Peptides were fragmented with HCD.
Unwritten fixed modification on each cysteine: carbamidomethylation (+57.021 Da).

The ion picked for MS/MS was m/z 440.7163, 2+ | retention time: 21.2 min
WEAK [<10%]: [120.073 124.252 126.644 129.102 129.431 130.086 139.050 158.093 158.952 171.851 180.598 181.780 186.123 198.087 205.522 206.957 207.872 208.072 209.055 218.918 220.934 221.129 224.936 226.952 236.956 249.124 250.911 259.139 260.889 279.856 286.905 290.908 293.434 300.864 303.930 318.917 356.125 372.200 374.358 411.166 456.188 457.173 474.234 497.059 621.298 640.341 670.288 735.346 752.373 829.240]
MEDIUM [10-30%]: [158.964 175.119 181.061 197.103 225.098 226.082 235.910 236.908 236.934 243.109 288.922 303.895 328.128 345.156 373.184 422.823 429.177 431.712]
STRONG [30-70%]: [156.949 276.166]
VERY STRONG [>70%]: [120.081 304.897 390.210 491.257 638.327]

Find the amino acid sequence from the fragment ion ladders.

Precursor m/z 440.7163, charge 2+, neutral mass 879.418 Da.

Series: y; read from: C-terminus; start: water plus a proton (19.018):
y1 175.119: +156.101 = R
y2 276.166: +101.047 = T
y3 390.210: +114.044 = N
y4 491.257: +101.047 = T
y5 638.327: +147.070 = F
y6 752.373: +114.046 = N
Whole peptide (MH+) minus the last y ion: 128.05 = Q

Matched to QNFTNTR, 879.420 Da calc.

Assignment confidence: 99%
Fragment assignments:
175.119: y1
276.166: y2
390.210: y3
491.257: y4
638.327: y5
752.373: y6
243.109: b2
158.093: y1-17
259.139: y2-17
372.200: y3-18
373.184: y3-17
474.234: y4-17
621.298: y5-17
735.346: y6-17
225.098: b2-18
226.082: b2-17
431.712: precursor-18^2+
221.129: int FT-28
249.124: int FT
120.081: imm F